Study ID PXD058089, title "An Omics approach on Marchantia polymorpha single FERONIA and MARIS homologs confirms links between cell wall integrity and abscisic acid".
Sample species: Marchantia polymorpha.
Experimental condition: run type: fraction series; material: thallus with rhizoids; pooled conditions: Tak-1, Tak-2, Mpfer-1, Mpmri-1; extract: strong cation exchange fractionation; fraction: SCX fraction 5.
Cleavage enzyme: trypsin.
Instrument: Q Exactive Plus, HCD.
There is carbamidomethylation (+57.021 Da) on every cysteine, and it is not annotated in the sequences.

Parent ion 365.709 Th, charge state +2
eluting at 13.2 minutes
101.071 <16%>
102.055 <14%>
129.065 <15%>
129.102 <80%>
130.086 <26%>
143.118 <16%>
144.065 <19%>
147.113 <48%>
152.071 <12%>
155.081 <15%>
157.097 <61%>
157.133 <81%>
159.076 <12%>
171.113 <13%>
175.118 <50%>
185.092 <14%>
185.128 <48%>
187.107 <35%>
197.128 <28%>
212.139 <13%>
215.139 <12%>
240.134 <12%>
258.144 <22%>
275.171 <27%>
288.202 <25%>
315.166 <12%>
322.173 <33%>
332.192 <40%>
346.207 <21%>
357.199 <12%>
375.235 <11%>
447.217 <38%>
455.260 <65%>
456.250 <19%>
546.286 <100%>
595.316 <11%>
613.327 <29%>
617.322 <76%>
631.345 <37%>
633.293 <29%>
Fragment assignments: {"147.113": "y1", "275.171": "y2", "332.192": "y3", "447.217": "y4", "546.286": "y5", "617.322": "y6", "185.128": "b2", "129.102": "y1-H2O", "130.086": "y1-NH3", "258.144": "y2-NH3", "315.166": "y3-NH3", "157.133": "a2", "143.118": "int. AV-CO", "171.113": "int. AV", "101.071": "imm(Q)"}
Top hit: LAVDGQK
Confidence: very high
Chemical formula: C31H55N9O11; Explained intensity: 52%; Backbone bonds with an ion: 6 of 6; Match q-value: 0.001; Stretches of unproven order: none